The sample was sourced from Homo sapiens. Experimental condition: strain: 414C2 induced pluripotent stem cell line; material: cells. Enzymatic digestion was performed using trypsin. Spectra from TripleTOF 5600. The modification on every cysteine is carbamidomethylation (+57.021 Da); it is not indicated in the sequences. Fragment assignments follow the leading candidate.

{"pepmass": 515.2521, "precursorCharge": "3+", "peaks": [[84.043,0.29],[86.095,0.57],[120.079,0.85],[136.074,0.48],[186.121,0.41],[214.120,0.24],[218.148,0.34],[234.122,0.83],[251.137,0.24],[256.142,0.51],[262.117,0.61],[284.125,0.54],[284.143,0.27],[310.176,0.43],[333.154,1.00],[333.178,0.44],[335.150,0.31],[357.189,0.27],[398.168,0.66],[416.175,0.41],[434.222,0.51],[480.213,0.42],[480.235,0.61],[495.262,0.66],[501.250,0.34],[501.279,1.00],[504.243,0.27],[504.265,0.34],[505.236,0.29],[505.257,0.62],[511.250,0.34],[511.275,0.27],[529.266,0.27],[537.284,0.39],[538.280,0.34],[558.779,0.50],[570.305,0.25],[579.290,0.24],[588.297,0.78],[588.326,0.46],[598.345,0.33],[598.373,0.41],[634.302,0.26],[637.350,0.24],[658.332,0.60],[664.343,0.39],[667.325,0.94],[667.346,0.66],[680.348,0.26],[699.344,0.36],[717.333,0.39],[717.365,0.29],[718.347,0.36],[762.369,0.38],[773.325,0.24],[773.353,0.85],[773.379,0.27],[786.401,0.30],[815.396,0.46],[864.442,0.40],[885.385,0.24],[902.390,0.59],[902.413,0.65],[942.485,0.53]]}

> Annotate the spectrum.
y2 +YK at 310.176 | y4 +AN at 495.262 | y5 +Y at 658.332 | y6 +D at 773.353 | y7 +E at 902.390 | b2 +NV at 214.120 | b4 +DS at 416.175 | b5 +I at 529.266 | y7-NH3 at 885.385 | b4-H2O at 398.168 | b5-H2O at 511.250 | a2 at 186.121 | immonium L/I at 86.095 | immonium Y at 136.074

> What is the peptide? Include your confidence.
1. NVDSILEDYANYK (very strong, 99%)

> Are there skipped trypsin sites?
Missed cleavages: none.

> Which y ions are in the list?
y2, y4, y5, y6 and y7.